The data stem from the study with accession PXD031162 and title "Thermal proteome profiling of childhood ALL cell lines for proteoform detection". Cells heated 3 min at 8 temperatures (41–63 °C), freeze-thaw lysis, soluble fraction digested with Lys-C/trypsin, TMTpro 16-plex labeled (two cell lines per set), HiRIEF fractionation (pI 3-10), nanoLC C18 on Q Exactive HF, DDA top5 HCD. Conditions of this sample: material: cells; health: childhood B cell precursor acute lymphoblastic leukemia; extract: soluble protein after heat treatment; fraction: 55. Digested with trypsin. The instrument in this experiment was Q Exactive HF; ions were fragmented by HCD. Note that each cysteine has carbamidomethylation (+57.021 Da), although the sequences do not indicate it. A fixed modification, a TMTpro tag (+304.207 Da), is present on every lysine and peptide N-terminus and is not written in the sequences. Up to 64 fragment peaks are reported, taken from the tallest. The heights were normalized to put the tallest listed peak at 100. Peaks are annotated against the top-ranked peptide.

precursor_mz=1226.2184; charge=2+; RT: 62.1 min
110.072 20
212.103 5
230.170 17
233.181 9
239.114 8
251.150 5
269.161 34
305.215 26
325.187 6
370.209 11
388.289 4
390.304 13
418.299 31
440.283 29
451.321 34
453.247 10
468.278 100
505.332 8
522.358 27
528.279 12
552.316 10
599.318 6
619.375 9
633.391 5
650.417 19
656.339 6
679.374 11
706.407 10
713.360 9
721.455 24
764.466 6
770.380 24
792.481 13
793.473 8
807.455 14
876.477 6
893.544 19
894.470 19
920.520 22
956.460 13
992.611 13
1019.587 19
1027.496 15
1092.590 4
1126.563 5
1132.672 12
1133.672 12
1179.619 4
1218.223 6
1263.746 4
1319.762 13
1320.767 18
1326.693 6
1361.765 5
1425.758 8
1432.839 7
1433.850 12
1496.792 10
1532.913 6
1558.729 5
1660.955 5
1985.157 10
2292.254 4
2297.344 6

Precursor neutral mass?
2450.422 Da, obtained as 2 × (m/z − 1.00728).

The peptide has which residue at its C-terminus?
Lysine, symbol K.

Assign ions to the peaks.
451.321: y1 +K, 522.358: y2 +A, 650.417: y3 +Q, 721.455: y4 +A, 893.544: y6 +TA, 992.611: y7 +V, 1319.762: y11, 1432.839: y12 +I, 468.278: b1 +Y, 679.374: b3 +PN, 920.520: b5 +LQ, 1019.587: b6 +V, 1132.672: b7 +I, 505.332: y2-NH3, 633.391: y3-NH3, 440.283: a1, 212.103: internal PN, 325.187: internal PNL, 370.209: internal GNVV, 453.247: internal PNLQ, 552.316: internal PNLQV, 305.215: whole tag, 1133.672: b7 isotope, 1320.767: y11 isotope, 1433.850: y12 isotope

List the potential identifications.
* YPNLQVIGGNVVTAAQAK	99%

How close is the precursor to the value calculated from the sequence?
Taking 1226.2144 as the calculated m/z, the error equals +3.3 ppm.

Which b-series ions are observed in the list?
b1, b3, b5, b6 and b7.

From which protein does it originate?
Inosine-5'-monophosphate dehydrogenase 2 (IMPDH2, P12268), residues 294 to 311.